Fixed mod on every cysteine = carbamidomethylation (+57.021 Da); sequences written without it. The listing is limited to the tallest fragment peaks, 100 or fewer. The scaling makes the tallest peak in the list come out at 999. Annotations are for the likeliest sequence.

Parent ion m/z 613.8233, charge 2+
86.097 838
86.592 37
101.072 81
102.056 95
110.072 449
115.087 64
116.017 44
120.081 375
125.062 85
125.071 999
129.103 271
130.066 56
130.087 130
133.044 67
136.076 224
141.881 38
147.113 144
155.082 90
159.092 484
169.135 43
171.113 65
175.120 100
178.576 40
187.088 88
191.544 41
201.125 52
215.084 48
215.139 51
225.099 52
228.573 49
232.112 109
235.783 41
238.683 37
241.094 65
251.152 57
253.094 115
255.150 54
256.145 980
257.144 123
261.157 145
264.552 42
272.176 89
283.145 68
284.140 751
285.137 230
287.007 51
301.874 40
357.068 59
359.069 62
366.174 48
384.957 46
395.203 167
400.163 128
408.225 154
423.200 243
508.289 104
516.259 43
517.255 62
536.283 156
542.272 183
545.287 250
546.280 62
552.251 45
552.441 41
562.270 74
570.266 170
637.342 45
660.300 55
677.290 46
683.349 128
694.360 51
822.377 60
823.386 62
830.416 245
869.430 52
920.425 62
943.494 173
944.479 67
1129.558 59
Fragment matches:
y1 +K: 147.113
y2 +N: 261.157
y3 +F: 408.225
y4 +H: 545.287
y7 +GLD: 830.416
y8 +L: 943.494
b2 +PW: 284.140
y1-H2O: 129.103
y1-NH3: 130.087
a2: 256.145
internal LG: 171.113
internal DH-CO: 225.099
internal DH: 253.094
internal HF: 285.137
internal DHF: 400.163
internal GLDH: 423.200
Imm-L/I: 86.097
Imm-H: 110.072
Imm-F: 120.081
Imm-W: 159.092
Interpretation: PWLGLDHFNK (confident, 99%)
PTMs: none
Molecular formula: C59H83N15O14
Theoretical neutral mass: 1225.6244 Da
Explained intensity: 55%
Backbone bonds with an ion: 6 of 9
Protein: Ubiquitin carboxyl-terminal hydrolase 7 (USP7, Q93009)
Taxon: Homo sapiens

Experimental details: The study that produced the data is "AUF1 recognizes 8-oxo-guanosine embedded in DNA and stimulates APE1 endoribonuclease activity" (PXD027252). The sample was obtained from Homo sapiens. The peptides result from digestion with trypsin. The fragmentation method was HCD, and the measurements were made on Q Exactive.